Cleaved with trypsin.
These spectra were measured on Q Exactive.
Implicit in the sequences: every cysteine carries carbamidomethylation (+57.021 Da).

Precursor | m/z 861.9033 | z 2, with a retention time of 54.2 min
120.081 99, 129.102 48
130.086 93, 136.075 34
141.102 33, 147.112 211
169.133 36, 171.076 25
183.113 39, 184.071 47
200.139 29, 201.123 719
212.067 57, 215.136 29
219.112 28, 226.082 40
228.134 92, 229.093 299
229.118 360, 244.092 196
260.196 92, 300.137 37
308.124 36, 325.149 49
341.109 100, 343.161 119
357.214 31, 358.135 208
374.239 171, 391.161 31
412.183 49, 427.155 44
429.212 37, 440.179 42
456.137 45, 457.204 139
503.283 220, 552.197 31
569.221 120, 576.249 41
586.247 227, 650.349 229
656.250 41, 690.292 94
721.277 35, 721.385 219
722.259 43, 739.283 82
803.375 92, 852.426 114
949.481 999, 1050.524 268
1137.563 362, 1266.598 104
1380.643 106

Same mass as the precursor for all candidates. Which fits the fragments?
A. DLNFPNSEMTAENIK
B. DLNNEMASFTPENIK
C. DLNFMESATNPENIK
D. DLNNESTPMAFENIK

Choice D (DLNNESTPMAFENIK). b and y ion matches: 7 for A, 11 for B, 7 for C and 16 for D.

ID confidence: 0.99
Peak annotations:
120.081: imm F
129.102: y1-H2O
130.086: y1-NH3
147.112: y1
200.139: internal-LN-CO
201.123: a2
219.112: internal-AF
226.082: internal-NE-H2O
228.134: internal-LN
229.093: internal-NN
229.118: b2
244.092: internal-NE
260.196: y2
300.137: internal-PMA
325.149: b3-H2O
343.161: b3
357.214: y3-NH3
358.135: internal-NNE
374.239: y3
391.161: internal-FEN
429.212: a4
440.179: b4-NH3
457.204: b4
503.283: y4
569.221: b5-NH3
576.249: internal-PMAFE
586.247: b5
650.349: y5
656.250: b6-NH3
690.292: internal-PMAFEN
721.385: y6
852.426: y7
949.481: y8
1050.524: y9
1137.563: y10
1266.598: y11
1380.643: y12